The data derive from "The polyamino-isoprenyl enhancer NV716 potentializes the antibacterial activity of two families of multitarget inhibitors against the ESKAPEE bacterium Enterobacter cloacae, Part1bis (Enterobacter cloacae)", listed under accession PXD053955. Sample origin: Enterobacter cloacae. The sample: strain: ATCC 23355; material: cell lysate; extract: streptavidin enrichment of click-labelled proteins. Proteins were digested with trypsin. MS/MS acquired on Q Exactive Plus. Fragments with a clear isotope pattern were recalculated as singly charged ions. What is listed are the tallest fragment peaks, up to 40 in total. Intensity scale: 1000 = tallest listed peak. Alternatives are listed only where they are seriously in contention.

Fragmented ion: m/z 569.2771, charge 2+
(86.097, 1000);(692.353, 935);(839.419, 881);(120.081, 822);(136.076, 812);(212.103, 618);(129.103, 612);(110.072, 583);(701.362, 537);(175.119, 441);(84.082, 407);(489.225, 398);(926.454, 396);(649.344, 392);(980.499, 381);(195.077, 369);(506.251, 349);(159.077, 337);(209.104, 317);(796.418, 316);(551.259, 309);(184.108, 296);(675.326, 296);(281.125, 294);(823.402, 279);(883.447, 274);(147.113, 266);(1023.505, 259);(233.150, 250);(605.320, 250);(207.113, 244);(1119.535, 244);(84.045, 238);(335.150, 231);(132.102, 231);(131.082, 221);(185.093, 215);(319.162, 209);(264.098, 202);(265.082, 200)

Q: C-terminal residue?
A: Arginine, R.

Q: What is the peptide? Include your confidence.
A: NPSFSVK(+43.01)C(+57.02)R
How sure: fairly high, 90%

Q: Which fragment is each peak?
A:
imm(F)	120.081
y1	175.119
a2	184.108
PS internal	185.093
b2-17	195.077
b2	212.103
b3-18	281.125
y2	335.150
y3-17	489.225
y3	506.251
y4	605.320
y5-17	675.326
y5	692.353
y6	839.419
y7	926.454
y8	1023.505

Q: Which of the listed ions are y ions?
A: y1, y2, y3, y4, y5, y6, y7 and y8.